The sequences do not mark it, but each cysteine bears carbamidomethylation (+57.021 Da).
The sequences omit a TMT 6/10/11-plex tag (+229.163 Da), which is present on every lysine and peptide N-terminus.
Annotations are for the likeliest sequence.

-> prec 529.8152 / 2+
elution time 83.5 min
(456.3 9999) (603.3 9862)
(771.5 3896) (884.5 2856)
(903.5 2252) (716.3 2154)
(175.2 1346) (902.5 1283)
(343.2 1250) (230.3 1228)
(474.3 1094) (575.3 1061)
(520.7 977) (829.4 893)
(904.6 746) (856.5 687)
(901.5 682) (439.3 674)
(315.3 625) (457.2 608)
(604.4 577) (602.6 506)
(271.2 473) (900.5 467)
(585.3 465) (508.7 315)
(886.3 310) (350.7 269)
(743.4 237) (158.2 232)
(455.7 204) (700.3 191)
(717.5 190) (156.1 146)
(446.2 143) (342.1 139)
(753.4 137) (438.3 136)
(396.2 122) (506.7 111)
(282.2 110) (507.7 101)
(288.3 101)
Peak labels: {"175.2": "y1", "456.3": "y4", "716.3": "y6", "343.2": "b1", "474.3": "b2", "603.3": "b3", "771.5": "b5", "884.5": "b6", "158.2": "y1-NH3", "271.2": "y2-NH3", "439.3": "y4-NH3", "753.4": "b5-H2O", "315.3": "a1", "575.3": "a3", "743.4": "a5", "856.5": "a6", "520.7": "precursor-H2O++", "457.2": "y4 M+1", "604.4": "b3 M+1", "717.5": "y6 M+1"}
Proposed sequence: LMEPALR 0.99
Precursor error: +0.1 ppm
Explained intensity: 78%
Bond coverage: 5 of 6
From protein: Acetyl-CoA synthetase (PAPYR_1269, A0ABQ8UX06)
Species: Paratrimastix pyriformis
Order not fixed by the main ion series: P4-A5

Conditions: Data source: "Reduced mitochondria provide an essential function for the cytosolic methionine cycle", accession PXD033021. The sample originates from Paratrimastix pyriformis. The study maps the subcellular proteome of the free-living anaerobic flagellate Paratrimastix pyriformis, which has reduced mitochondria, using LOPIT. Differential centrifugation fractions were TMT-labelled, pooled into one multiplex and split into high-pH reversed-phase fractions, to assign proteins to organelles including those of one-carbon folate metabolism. Recorded for this sample: material: cells; tmt channels: differential centrifugation subcellular fractions (LOPIT). The digest was prepared with trypsin. The instrument in this experiment was Orbitrap Fusion; ions were fragmented by CID. Expect fragment mass errors of up to 0.5 m/z.